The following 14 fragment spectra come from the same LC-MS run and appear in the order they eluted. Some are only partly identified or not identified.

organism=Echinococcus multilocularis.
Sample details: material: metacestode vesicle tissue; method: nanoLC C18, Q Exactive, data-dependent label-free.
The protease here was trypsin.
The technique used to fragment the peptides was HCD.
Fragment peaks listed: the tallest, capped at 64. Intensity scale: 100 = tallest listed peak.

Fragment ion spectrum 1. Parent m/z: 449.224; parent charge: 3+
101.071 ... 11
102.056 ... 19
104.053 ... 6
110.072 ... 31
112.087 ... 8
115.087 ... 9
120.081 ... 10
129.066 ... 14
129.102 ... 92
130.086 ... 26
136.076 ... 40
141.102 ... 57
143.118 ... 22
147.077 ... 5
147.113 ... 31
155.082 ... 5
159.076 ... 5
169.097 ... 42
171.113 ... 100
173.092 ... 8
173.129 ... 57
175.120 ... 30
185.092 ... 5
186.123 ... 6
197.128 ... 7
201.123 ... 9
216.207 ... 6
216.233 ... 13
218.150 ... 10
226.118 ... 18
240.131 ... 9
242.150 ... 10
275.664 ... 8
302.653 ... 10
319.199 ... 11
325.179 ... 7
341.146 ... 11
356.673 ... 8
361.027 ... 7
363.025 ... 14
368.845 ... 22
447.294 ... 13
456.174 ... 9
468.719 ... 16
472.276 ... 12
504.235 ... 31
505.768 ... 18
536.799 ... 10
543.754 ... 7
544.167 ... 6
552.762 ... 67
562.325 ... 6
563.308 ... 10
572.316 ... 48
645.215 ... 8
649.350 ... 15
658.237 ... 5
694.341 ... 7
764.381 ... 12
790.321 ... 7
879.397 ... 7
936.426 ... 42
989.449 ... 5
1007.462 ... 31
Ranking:
1) LGAPAGN[Deamidated]DSDKTAK (almost certain)
Fragment assignments:
b2	171.113
y1-H2O	129.102
y11++	552.762
y9	936.426
y10	1007.462
y10++	504.235
y1	147.113
y1-NH3	130.086
y11+++	368.845
a2	143.118
int GAP	226.118
y9++	468.719
y6	649.350
y4	447.294
y7	764.381
y3	319.199
int PAGN[Deamidated]	341.146
b3	242.150
y2	218.150
int PAGN[Deamidated]D	456.174
y2-NH3	201.123
y8	879.397
y6++	325.179
y11-H2O++	543.754
y5	562.325
y10-H2O	989.449

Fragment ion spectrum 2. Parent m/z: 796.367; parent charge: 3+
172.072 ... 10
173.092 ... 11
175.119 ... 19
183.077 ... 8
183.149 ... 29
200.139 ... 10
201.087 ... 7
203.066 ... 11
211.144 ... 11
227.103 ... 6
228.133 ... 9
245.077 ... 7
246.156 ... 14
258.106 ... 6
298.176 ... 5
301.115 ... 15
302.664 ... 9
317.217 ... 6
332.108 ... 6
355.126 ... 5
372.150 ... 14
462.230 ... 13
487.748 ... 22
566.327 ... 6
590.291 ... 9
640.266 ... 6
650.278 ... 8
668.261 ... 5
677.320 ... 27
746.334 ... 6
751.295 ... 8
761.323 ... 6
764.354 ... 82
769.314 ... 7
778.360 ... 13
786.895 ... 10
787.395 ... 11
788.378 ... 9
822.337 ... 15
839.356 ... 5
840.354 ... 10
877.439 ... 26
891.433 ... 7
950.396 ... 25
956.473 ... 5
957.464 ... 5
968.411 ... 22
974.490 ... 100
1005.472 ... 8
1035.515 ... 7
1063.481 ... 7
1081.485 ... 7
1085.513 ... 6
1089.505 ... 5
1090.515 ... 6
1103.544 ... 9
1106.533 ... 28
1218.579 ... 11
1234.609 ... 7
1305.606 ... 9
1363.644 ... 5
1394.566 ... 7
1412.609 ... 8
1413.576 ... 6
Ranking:
1) EASDQHTAQLSDEPLSSQSEAR with an M+1 precursor (almost certain)
Fragment assignments:
y9	974.490
y7	764.354
int PL-CO	183.149
y6	677.320
y8	877.439
b9-H2O	950.396
y9++	487.748
b9	968.411
y1	175.119
b8-H2O	822.337
y2	246.156
y4	462.230
int PL	211.144
y11	1218.579
a2	173.092
int SD	203.066
b8	840.354
y5	590.291
y12	1305.606
y10	1103.544
b13	1412.609
b7-H2O	751.295
b2-H2O	183.077
b10	1081.485
int DE	245.077
b7	769.314
b2	201.087
b13-H2O	1394.566
b10-H2O	1063.481
int SDE	332.108
y10-H2O	1085.513
int EP	227.103
y7-H2O	746.334
a6	640.266
y9-H2O	956.473
y9-NH3	957.464
b6	668.261
int PLS	298.176

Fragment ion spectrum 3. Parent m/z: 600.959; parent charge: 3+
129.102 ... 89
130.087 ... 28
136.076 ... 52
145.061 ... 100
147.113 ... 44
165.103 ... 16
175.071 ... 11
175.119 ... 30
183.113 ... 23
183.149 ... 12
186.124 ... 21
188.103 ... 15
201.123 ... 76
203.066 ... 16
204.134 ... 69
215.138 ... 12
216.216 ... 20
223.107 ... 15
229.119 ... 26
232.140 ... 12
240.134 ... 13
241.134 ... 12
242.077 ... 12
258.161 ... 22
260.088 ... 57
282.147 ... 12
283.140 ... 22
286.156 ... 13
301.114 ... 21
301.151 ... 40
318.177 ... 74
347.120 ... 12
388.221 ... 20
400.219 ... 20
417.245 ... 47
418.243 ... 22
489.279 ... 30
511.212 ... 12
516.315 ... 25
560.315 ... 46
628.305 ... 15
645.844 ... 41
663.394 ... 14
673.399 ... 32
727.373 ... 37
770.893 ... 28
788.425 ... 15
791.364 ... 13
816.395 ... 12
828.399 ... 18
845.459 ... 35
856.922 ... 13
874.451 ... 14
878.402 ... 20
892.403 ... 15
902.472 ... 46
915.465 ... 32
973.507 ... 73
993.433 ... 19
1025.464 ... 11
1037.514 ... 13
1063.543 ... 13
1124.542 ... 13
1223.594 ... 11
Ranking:
1) SGDSYARPTSDFVVNGK with an M+1 precursor (almost certain)
Fragment assignments:
b2	145.061
y1-H2O	129.102
y3	318.177
y2	204.134
b3	260.088
imm. Y	136.076
y4	417.245
y1	147.113
y12++	645.844
y3-NH3	301.151
y13++	727.373
y14++	770.893
y1-NH3	130.087
y5	516.315
y2-H2O	186.124
y4-NH3	400.219
y15++	828.399
int DS	203.066
y16++	856.922
y10	1063.543
b3-H2O	242.077
b4	347.120
int DS-CO	175.071

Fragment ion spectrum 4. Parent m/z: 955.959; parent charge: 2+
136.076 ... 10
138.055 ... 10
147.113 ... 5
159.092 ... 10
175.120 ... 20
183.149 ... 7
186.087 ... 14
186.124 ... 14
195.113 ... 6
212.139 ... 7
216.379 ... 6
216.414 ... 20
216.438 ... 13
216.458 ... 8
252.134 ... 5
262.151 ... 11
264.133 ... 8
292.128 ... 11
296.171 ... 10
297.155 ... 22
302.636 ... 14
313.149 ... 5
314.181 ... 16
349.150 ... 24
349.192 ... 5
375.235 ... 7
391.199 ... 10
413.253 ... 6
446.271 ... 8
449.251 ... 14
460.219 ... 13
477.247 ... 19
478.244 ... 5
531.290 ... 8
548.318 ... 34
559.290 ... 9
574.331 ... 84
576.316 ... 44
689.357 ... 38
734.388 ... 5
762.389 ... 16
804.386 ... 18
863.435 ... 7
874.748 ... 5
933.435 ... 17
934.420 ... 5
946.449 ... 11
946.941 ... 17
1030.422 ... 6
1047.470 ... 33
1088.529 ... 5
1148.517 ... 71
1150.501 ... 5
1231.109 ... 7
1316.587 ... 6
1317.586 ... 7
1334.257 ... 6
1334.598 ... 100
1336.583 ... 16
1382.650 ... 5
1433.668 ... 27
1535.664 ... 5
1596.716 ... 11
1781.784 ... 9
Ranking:
1) KGQYVWTNEDDGAALSR with an M+1 precursor (almost certain)
Fragment assignments:
y12	1334.598
y6	574.331
y11	1148.517
b5	576.316
y7	689.357
a5	548.318
y10	1047.470
y13	1433.668
int GQY	349.150
b3-NH3	297.155
y1	175.120
b4	477.247
y8	804.386
precursor-NH3++	946.941
y9	933.435
b3	314.181
b6	762.389
b11	1336.583
b2	186.124
int GQ	186.087
a4	449.251
b4-NH3	460.219
precursor-H2O++	946.449
y14	1596.716
y2	262.151
int QY	292.128
b3-H2O	296.171
imm. Y	136.076
int QYV	391.199
imm. W	159.092
b5-NH3	559.290
y16	1781.784
y4	446.271
int QY-CO	264.133
y12-NH3	1317.586
b7	863.435
y3	375.235
y12-H2O	1316.587
b14	1535.664
b9-H2O	1088.529

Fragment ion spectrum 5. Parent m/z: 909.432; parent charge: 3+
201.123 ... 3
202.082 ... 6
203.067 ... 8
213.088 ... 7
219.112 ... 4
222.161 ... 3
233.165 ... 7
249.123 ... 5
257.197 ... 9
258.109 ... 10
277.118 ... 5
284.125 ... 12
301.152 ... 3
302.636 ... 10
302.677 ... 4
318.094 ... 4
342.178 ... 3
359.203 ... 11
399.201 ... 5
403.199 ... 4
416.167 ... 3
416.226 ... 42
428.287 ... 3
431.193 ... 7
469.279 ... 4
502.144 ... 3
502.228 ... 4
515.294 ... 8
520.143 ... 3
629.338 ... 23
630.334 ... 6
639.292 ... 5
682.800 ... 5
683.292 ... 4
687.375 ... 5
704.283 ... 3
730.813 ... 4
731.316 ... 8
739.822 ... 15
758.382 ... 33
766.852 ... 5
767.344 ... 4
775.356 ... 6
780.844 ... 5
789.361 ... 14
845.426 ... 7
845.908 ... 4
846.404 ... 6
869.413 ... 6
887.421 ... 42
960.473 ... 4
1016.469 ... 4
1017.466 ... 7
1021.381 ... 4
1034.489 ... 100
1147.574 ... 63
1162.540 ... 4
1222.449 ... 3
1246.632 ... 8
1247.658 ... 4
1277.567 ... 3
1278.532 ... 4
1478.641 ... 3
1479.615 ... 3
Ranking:
1) KKPDAFASDSDDSNVIFEENVGPSR with an M+2 precursor (almost certain)
Fragment assignments:
y9	1034.489
y10	1147.574
y8	887.421
y4	416.226
y7	758.382
y6	629.338
b14++	739.822
b15++	789.361
int PDA	284.125
y3	359.203
b2	257.197
int SD	203.067
y5	515.294
b14-NH3++	731.316
y11	1246.632
int PD	213.088
int PDAF	431.193
y9-NH3	1017.466
b16++ isotope	846.404
int SN	202.082
y8-H2O	869.413
b15-NH3++	780.844
int FE	277.118
b12++	639.292
b6	687.375
y4-NH3	399.201
b13++	682.800
int FE-CO	249.123
b9	960.473
int DSD	318.094
b4	469.279
b11	1162.540
int PDAFA	502.228
b14-H2O++	730.813
y9-H2O	1016.469
int AF	219.112
b16++	845.908
b14	1478.641
b12	1277.567
int SNV	301.152
y3-NH3	342.178

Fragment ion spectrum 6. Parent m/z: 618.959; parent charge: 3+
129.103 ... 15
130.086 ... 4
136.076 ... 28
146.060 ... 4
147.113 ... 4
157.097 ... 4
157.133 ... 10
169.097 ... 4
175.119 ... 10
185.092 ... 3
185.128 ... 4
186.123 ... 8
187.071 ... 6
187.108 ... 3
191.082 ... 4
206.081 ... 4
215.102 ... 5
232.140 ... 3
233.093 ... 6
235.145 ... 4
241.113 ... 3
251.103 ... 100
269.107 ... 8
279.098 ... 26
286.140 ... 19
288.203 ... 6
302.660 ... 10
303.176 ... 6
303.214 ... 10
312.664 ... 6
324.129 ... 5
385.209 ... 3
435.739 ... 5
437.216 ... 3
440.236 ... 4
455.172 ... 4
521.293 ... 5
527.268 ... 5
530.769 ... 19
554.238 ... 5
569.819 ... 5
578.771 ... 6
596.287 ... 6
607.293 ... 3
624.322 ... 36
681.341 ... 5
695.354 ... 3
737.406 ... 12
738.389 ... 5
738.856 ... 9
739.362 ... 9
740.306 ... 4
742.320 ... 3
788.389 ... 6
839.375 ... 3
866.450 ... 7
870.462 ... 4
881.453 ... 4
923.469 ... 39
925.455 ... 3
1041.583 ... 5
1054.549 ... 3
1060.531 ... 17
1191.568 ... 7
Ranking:
1) DYVDAVMHGELPSHAGR with an M+1 precursor (almost certain)
Fragment assignments:
a2	251.103
y9	923.469
y6	624.322
imm. Y	136.076
b2	279.098
y10++	530.769
int VDA	286.140
y10	1060.531
y7	737.406
y1	175.119
y14++ isotope	739.362
y14++	738.856
int MH	269.107
y11	1191.568
y8	866.450
y11++	596.287
int DA	187.071
y3	303.176
y6++	312.664
y15++	788.389
int VD	215.102
int HGE	324.129
y5	527.268
y13++	681.341
y4	440.236
int PS-CO	157.097
int MHGE	455.172
int VDAV	385.209
y2	232.140
int MH-CO	241.113
y6-NH3	607.293
int HGEL	437.216
int PS	185.092
int VD-CO	187.108

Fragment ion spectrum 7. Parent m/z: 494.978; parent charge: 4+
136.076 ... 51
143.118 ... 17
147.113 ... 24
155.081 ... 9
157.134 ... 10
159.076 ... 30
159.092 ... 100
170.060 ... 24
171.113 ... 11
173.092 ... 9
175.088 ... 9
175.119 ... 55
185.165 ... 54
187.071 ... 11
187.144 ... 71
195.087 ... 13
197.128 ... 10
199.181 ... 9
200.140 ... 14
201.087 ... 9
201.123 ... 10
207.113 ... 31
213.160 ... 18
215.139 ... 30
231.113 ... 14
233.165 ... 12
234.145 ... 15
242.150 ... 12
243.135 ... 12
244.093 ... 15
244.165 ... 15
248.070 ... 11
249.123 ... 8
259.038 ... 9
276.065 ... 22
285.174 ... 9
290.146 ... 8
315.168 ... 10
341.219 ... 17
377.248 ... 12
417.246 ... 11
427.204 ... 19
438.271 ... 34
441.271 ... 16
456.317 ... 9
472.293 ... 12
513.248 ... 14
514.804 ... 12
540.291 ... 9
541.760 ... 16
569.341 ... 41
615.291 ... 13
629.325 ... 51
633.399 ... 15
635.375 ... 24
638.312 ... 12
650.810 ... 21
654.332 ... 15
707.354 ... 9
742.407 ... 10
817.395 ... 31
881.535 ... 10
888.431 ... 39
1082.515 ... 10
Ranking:
1) DC[Carbamidomethyl]WTLAFGHAYNIHDR with an M+1 precursor (almost certain)
Fragment assignments:
imm. W	159.092
y1	175.119
imm. Y	136.076
y7	888.431
y6	817.395
b2	276.065
y11++	650.810
y3	427.204
y9++	541.760
y5	654.332
y8++	513.248
y10++	615.291
a2	248.070
y9	1082.515
y12++	707.354
y4	540.291
y2	290.146

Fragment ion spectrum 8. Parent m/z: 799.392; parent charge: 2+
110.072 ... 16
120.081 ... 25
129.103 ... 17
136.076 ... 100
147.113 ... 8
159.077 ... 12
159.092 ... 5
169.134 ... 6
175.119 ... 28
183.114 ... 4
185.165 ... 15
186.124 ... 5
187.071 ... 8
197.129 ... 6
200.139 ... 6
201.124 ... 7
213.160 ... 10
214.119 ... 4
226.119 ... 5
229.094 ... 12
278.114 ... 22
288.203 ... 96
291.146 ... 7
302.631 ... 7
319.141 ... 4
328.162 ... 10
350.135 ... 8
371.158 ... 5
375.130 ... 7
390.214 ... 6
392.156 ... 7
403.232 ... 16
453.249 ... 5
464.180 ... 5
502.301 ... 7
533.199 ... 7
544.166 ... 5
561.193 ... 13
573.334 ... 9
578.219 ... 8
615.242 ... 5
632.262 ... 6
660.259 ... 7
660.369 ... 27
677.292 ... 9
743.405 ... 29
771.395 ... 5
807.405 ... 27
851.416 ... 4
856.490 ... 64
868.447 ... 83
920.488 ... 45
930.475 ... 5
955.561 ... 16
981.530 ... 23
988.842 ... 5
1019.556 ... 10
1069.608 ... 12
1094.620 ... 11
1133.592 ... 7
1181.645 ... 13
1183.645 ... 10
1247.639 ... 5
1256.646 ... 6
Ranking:
1) DAYNNVIM[Oxidation]SAVDLR with an M+1 precursor (almost certain)
Fragment assignments:
imm. Y	136.076
y2	288.203
y8-CH4SO	856.490
y8	920.488
y7-CH4SO	743.405
y1	175.119
y6	660.369
y7	807.405
int YN	278.114
y3	403.232
y9-CH4SO	955.561
int VI-CO	185.165
b5-NH3	561.193
int NN	229.094
a2	159.077
y10-CH4SO	1069.608
y9	1019.556
int NNV	328.162
int VI	213.160
y11-CH4SO	1183.645
b6	677.292
y5	573.334
b2	187.071
b5	578.219
b3	350.135
int YNN	392.156
y10	1133.592
b6-NH3	660.259
y4	502.301
int NV-CO	186.124
y11	1247.639
b4	464.180
int NV	214.119

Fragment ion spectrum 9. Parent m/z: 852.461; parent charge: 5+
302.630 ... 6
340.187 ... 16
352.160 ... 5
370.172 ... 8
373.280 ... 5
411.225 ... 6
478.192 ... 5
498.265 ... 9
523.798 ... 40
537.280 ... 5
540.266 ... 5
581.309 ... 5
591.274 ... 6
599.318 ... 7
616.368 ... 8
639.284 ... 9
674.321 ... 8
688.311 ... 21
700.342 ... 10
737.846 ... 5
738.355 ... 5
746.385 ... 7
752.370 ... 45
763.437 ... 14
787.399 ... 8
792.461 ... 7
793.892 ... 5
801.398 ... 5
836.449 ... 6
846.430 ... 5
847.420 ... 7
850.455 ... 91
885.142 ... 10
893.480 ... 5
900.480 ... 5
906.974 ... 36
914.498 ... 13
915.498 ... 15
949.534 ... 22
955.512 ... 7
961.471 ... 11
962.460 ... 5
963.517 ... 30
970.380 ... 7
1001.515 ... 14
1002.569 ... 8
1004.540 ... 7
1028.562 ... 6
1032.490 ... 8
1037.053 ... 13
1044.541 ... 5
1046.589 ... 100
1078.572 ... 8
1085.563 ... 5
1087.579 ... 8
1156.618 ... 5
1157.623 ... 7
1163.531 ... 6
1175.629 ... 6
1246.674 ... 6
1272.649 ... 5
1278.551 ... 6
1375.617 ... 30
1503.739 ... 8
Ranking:
1) IIYSSSGHRPGGYQPVLLFTKPNGTPIEAEPVSFNELLK with an M+2 precursor (more likely than not)
2) IIYSSSGHRPGGYQPVLLFTKPN[Deamidated]GTPIEAEPVSFNELLK with an M+1 precursor (less likely)
A deamidated peptide is hard to tell from a heavier isotope of the unmodified one.
Fragment assignments for the first candidate:
y9	1046.589
y7	850.455
b14++	752.370
y9++	523.798
b17++	906.974
b18++	963.517
y8	949.534
int PIE	340.187
b9	1001.515
y6	763.437
b19++	1037.053
y5	616.368
int PNGT	370.172
b20-H2O++	1078.572
b20++	1087.579
b14	1503.739
y10-H2O	1157.623
int PIEA	411.225
y10	1175.629
y11	1246.674
int SFNE	478.192
int PIEAE	540.266
y3	373.280

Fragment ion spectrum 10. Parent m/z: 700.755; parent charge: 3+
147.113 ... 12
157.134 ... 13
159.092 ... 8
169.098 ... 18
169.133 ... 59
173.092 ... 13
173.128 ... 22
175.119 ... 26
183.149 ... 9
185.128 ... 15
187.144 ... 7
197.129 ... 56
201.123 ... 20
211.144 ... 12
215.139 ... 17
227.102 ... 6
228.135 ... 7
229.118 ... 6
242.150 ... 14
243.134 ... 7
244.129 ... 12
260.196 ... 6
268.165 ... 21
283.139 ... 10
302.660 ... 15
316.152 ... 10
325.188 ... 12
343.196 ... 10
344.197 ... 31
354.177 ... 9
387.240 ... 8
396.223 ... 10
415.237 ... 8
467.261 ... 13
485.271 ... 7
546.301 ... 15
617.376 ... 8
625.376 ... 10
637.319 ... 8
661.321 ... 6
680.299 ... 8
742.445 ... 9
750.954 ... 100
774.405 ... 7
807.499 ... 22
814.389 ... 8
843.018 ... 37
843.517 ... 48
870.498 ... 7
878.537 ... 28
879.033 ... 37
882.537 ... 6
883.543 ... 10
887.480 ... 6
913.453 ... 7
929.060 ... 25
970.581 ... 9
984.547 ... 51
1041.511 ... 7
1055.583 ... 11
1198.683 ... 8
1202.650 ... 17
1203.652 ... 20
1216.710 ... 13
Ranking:
1) GALTAALPAVPLRLEHLISR with an M+2 precursor (highly likely)
Fragment assignments:
y13++	750.954
y15++ isotope	843.517
y16++ isotope	879.033
y15++	843.018
y16++	878.537
y1	175.119
y17++	929.060
y14++	807.499
int PAV	268.165
b3	242.150
b6-H2O	467.261
y10-NH3	1216.710
int TAA	244.129
b4-H2O	325.188
b4	343.196
b5-H2O	396.223
y5	625.376
y13-NH3++	742.445
y10++	617.376
b6	485.271

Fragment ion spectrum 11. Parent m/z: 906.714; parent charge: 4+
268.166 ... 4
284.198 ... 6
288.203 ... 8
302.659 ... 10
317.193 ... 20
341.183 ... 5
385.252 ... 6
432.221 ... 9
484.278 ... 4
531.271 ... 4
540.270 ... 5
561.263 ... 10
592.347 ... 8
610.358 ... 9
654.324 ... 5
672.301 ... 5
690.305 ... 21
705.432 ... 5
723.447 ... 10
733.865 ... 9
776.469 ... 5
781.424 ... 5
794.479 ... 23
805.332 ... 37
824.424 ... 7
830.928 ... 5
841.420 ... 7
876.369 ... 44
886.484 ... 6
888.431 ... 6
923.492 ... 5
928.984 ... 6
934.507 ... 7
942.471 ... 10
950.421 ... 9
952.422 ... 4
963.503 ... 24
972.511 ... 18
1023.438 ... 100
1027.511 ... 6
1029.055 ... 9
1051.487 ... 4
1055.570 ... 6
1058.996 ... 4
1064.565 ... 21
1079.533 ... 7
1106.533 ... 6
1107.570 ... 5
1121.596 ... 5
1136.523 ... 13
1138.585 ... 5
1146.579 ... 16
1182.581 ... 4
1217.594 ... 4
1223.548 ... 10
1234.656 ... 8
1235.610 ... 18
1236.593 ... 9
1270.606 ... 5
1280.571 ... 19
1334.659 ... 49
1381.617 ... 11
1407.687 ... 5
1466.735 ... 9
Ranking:
1) GIITPHDSLGDEVPKTPVSIAITGSIFADEEDAAR with an M+2 precursor (almost certain)
Fragment assignments:
y9	1023.438
b13	1334.659
y8	876.369
y7	805.332
y28+++	963.503
y6	690.305
b21++	1064.565
y3	317.193
y12	1280.571
b12	1235.610
b19++	972.511
y10	1136.523
y13	1381.617
y11	1223.548
y5	561.263
int PKTPVS	610.358
y4	432.221
b20++	1029.055
b25-H2O++	1234.656
b9	934.507
b21-H2O++	1055.570
b11	1106.533
b18++	928.984
b4	385.252
b3	284.198
y6-H2O	672.301
b23+++	781.424
b16++	830.928
b12-H2O	1217.594

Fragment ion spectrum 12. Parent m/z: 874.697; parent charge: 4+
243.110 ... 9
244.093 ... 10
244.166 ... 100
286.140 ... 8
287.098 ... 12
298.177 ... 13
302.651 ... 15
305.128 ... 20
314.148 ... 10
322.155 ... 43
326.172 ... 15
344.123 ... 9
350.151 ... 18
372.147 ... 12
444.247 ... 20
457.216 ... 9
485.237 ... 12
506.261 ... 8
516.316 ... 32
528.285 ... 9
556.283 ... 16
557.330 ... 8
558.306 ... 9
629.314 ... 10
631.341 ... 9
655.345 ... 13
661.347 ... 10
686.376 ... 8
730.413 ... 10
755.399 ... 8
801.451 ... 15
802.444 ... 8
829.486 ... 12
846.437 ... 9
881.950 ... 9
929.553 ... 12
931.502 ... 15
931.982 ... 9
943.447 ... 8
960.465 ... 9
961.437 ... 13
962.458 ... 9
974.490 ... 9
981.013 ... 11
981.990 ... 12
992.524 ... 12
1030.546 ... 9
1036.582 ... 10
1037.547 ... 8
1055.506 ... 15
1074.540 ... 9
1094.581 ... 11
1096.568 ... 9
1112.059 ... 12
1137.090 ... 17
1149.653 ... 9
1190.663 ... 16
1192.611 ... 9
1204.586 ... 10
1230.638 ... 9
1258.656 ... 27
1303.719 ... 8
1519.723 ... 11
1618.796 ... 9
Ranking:
1) WYTTIANQPEVMVVVGEMKLC[Carbamidomethyl]DKPVVFDPK with an M+2 precursor (highly likely)
Fragment assignments:
y2	244.166
a2	322.155
y22++	1258.656
b2	350.151
int PEVMV	556.283
y7	801.451
int PEV	326.172
int PEVMVV	655.345
b8-NH3	961.437
y8	929.553
y17++	981.013
int ANQ	314.148
y18++	1030.546
y15++	881.950
b8-H2O	960.465
y4	506.261
int VGE	286.140

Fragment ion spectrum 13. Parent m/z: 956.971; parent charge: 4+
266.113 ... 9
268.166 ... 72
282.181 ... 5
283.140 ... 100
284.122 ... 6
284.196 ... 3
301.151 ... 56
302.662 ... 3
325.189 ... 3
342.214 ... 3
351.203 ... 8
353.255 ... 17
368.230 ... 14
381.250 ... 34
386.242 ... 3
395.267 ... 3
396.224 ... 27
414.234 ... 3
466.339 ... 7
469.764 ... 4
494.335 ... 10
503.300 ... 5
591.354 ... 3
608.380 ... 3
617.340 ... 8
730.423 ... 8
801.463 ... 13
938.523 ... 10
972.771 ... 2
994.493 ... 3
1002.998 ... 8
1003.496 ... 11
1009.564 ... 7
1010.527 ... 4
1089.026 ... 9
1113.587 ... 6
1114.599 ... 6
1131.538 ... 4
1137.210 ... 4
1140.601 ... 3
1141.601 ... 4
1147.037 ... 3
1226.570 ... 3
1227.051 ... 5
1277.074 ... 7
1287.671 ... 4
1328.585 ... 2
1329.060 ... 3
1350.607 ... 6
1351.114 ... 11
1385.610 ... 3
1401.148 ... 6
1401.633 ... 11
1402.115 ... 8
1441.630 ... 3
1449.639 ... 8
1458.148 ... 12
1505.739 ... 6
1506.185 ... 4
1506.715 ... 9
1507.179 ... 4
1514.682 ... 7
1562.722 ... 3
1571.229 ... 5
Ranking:
1) AQTIPAVLLNTFTC[Carbamidomethyl]DGDNRNDAFFMAHALNGWLK with an M+3 precursor (almost certain)
Fragment assignments:
b3-H2O	283.140
int PAV	268.166
b3	301.151
int IPAV	381.250
b4-H2O	396.224
y7	801.463
y25++	1458.148
y17++ isotope	1003.496
y23++ isotope	1351.114
int PAVLL	494.335
y8	938.523
y19++	1089.026
y25-NH3++	1449.639
y5	617.340
y17++	1002.998
y6	730.423
y22++	1277.074
y9	1009.564
y26++	1514.682
y23++	1350.607
y24++	1401.148
b3-NH3	284.122
y4	503.300
int IPA	282.181
y27++	1571.229
y11	1287.671
y10 isotope	1141.601
y26-NH3++	1506.185
y8++	469.764
y10	1140.601
y27-NH3++	1562.722
int AVL	284.196
b4	414.234
int PAVLLN	608.380
a4	386.242
y17-NH3++	994.493

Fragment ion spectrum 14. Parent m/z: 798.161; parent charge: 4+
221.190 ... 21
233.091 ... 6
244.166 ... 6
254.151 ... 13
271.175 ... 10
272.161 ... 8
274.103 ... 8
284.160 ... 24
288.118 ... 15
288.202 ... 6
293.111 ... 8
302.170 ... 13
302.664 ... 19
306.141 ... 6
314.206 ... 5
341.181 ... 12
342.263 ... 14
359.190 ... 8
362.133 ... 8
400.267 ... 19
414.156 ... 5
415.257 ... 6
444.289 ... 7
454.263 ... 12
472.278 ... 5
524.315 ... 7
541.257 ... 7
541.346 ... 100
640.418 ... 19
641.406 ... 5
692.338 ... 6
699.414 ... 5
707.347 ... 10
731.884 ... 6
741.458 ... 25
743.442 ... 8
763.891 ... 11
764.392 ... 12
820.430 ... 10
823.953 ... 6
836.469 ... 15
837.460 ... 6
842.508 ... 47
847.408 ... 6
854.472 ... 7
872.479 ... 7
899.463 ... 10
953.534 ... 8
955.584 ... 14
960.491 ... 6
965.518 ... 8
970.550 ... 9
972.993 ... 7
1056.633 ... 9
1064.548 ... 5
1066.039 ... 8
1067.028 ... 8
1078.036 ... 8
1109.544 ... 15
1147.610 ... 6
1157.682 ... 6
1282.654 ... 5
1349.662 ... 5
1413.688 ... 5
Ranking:
1) SLISAISEAVSGEFSALLMAM[Oxidation]VEHAIDRPK with an M+1 precursor (highly likely)
2) SLISAISEAVSGEFSALLM[Oxidation]AMVEHAIDRPK with an M+1 precursor (less likely)
The peaks do not settle the modification site.
Fragment assignments for the first candidate:
y3	400.267
y20++	1109.544
y7	836.469
int SEA	288.118
int ISA-H2O	254.151
b5-H2O	454.263
y13++ isotope	764.392
y13++	763.891
y12++	707.347
y14++	820.430
y16++	899.463
int SGE	274.103
int SAIS	359.190
b10-H2O	953.534
y8	965.518
y19++	1066.039
int ISA	272.161
y17++	972.993
b9-H2O	854.472
b9	872.479
y2	244.166
int FSA	306.141
y10-CH4SO	1147.610
y12	1413.688
y11	1282.654
b5	472.278
y6	699.414
b3	314.206